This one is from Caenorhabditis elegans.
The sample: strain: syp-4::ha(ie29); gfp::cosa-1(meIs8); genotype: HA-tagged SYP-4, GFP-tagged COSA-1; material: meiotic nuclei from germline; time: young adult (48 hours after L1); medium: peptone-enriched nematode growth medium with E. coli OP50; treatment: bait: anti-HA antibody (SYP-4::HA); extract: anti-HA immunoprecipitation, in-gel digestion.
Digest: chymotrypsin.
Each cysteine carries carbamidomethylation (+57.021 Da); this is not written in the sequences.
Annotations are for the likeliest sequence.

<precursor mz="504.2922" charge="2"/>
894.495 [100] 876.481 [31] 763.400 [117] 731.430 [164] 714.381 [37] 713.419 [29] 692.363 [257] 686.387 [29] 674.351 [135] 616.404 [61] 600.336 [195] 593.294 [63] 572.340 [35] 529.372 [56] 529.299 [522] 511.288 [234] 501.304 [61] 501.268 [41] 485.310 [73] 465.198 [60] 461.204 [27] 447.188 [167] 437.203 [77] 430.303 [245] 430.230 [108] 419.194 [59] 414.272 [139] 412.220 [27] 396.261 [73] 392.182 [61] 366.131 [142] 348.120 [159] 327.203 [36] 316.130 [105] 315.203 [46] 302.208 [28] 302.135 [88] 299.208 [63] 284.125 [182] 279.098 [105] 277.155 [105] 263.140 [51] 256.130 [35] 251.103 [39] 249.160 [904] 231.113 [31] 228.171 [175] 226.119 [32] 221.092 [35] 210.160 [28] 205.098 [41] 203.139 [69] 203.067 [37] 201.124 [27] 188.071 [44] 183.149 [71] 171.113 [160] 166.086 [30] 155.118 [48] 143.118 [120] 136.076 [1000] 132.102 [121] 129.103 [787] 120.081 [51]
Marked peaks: 132.102 (y1); 203.139 (y2); 302.208 (y3); 430.303 (y4); 529.372 (y5); 616.404 (y6); 731.430 (y7); 894.495 (y8); 277.155 (b2); 392.182 (b3); 876.481 (b8); 713.419 (y7-H2O); 461.204 (b4-H2O); 430.230 (b8-NH3(2+)); 249.160 (a2); 284.125 (internal DSV-H2O); 299.208 (internal KVA); 302.135 (internal DSV); 315.203 (internal SVK); 348.120 (internal YDS-H2O); 366.131 (internal YDS); 414.272 (internal SVKV); 465.198 (internal YDSV); 136.076 (imm(Y))
Peptide call: IYDSVKVAL 99%
Explained intensity: 48%
Cleavages seen: 8 of 8
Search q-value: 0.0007
Observed mass: 1006.570 Da